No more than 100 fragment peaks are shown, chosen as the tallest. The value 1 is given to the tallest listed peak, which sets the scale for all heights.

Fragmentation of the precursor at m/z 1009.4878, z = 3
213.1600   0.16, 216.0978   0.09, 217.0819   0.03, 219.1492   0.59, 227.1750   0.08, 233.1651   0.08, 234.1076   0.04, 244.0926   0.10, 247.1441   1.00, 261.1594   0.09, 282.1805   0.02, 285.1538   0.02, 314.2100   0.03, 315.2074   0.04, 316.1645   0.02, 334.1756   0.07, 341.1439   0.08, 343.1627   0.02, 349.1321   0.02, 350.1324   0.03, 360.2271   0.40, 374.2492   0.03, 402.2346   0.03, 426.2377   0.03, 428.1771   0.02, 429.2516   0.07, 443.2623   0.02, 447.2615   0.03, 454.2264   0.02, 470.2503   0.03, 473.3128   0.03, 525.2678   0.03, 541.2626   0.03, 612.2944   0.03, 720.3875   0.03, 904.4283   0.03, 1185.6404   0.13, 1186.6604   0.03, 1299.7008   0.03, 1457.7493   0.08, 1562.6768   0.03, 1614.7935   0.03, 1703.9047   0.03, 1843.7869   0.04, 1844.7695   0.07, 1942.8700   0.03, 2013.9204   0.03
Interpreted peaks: 234.1076: y2 | 349.1321: y3 | 1562.6768: y16 | 1843.7869: y19 | 1942.8700: y20 | 2013.9204: y21 | 247.1441: b2 | 360.2271: b3 | 473.3128: b4 | 216.0978: y2-18 | 217.0819: y2-17 | 219.1492: a2 | 227.1750: internal LL | 233.1651: internal FL-28 | 244.0926: internal EN | 261.1594: internal FL | 314.2100: internal LLS | 341.1439: internal PEN | 350.1324: internal SFD | 428.1771: internal SPEN | 454.2264: internal PENI | 525.2678: internal PENIA
Putative peptide: VFLLSPENIAVSGHGGIAHADAESASFDQS
ID confidence: 0.90
Modifications: none
Calculated mass: 3025.4417 Da
Share of listed intensity explained: 72%
Bond coverage: 9 of 29
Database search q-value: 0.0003
Precursor neutral mass: 3025.442 Da
Residues the ladder does not order: V1-F2, S5-I9, S12-H14, G15-F27, Q29-S30

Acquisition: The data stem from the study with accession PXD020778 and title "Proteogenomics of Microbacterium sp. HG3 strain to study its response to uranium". Sampled organism(s): Microbacterium sp. Experimental condition: strain: HG3. The proteins had been digested by trypsin. Which instrument? Q Exactive HF.